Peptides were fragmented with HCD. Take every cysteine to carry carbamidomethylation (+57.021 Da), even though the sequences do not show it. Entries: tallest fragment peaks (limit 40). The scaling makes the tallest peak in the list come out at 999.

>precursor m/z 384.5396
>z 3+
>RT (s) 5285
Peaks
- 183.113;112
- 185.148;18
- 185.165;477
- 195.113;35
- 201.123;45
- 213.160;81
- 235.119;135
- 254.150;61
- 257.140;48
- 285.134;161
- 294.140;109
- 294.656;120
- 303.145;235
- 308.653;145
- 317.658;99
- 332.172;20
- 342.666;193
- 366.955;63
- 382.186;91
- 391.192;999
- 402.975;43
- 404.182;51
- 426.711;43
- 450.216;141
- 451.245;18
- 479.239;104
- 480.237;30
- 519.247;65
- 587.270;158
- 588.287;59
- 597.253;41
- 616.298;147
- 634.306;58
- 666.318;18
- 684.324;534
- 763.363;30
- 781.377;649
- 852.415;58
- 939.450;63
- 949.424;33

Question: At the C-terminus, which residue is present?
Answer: Phenylalanine [F].

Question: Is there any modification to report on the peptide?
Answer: Nope.

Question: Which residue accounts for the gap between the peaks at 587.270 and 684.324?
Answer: gap=97.054; residue=proline (P); residue mass=97.053

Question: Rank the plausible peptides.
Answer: VLSAPPHFHF
ID confidence: 99%

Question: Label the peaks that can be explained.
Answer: [(183.113, "int(LS-H2O)"), (185.165, "a2"), (195.113, "int(PP)"), (201.123, "int(LS)"), (213.160, "b2"), (235.119, "int(PH)"), (285.134, "y2-H2O"), (294.140, "y4^2"), (303.145, "y2"), (332.172, "int(PPH)"), (342.666, "y5^2"), (382.186, "int(PHF)"), (391.192, "y6^2"), (426.711, "y7^2"), (450.216, "y3"), (479.239, "int(PPHF)"), (519.247, "int(PHFH)"), (587.270, "y4"), (616.298, "int(PPHFH)"), (684.324, "y5"), (781.377, "y6"), (852.415, "y7"), (939.450, "y8")]

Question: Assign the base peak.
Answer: The ion y6^2 accounts for m/z 391.192: the last 6 residues (PPHFHF), charge 2+.

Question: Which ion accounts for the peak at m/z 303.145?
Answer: m/z: 303.145 | Ion: y2 | Description: the last 2 residues (HF), charge 1+